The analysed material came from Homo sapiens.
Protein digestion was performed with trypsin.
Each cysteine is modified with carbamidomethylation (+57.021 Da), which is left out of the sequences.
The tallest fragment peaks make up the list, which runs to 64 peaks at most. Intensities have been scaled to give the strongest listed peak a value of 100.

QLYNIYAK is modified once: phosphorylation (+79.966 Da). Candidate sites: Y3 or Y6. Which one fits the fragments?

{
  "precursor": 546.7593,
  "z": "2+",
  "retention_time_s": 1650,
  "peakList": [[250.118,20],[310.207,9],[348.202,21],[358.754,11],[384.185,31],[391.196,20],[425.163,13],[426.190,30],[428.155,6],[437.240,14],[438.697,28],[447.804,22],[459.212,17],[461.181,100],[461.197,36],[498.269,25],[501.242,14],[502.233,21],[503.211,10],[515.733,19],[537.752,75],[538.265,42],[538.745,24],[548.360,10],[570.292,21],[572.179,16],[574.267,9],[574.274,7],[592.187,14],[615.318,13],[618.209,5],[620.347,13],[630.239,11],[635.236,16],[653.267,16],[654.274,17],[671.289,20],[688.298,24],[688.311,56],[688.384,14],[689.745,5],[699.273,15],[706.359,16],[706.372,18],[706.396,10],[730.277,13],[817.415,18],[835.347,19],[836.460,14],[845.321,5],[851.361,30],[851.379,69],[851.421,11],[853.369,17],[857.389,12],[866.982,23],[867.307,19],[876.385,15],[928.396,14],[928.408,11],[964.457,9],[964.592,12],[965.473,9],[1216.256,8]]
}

Y6 carries the modification: QLYNIY[Phospho]AK. Placement on Y6 fits y3 at 461.181, y4 at 574.267 and y5 at 688.311; placement on Y3 does not.

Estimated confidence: 0.99
Assignments: 426.190 is y6 2+, 461.181 is y3, 501.242 is b4-H2O, 502.233 is b4-NH3, 537.752 is precursor-H2O 2+, 574.267 is y4, 615.318 is b5-NH3, 671.289 is y5-NH3, 688.311 is y5, 928.396 is b7-H2O, 964.457 is y7